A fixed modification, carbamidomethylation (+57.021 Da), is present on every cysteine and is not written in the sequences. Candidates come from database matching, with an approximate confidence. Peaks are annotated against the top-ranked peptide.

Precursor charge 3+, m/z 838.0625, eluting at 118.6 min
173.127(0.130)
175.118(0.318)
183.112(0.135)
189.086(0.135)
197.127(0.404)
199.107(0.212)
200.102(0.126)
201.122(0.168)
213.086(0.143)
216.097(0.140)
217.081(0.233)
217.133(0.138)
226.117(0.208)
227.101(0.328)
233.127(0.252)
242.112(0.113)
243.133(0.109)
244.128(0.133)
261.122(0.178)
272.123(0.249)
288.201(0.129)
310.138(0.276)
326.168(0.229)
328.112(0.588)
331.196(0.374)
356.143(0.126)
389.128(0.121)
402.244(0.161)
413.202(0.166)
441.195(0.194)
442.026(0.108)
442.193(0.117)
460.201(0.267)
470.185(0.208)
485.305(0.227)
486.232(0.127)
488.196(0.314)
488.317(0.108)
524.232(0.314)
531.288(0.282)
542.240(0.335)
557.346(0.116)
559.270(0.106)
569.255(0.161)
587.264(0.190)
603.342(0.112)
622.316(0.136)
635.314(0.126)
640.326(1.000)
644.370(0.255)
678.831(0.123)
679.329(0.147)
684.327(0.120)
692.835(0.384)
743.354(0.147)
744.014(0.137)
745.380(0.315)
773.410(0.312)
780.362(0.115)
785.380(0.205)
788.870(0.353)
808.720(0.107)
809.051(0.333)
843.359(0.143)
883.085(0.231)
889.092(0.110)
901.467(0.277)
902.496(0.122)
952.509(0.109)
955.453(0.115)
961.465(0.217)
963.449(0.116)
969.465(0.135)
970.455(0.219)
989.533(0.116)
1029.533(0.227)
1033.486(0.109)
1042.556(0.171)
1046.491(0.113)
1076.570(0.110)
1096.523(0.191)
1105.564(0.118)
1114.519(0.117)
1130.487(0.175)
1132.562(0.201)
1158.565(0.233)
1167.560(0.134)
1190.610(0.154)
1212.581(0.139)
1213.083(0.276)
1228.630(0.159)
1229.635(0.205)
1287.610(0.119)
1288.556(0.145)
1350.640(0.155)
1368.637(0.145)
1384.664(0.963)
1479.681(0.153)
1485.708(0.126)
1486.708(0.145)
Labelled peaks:
y1: 175.118
y2: 288.201
y3: 402.244
y4: 531.288
y5: 644.370
y6: 773.410
y7: 901.467
y8: 1029.533
y9: 1158.565
y10: 1287.610
y11: 1384.664
y11++: 692.835
y12: 1485.708
y12++: 743.354
y16++: 963.449
y21+++: 809.051
b2: 217.081
b4: 389.128
b5: 488.196
b6: 587.264
b5-H2O: 470.185
b6-H2O: 569.255
a2: 189.086
a5: 460.201
a6: 559.270
DGV internal: 272.123
PDD internal: 328.112
PEE internal: 356.143
PDDL internal: 441.195
PDDLT internal: 542.240
y12 isotope: 1486.708
Top hit: SEDGVVPDDLTPEEQQELENIR
Confidence: very high
Calculated monoisotopic mass: 2511.1613 Da
Backbone bonds with an ion: 17 of 21
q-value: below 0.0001
Protein: Cytohesin 1a (CYTH1, A0A671YRR8)
Position in protein: 5-26
Species: Sparus aurata
Neutral mass: 2511.166 Da
Residues the ladder does not order: D3-G4, P7-L10

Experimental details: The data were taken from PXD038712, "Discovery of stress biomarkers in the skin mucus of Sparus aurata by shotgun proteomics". organism=Sparus aurata. The sample: material: skin mucus; treatment: hypoxia. The digesting enzyme was trypsin. Instrument for these spectra: Q Exactive.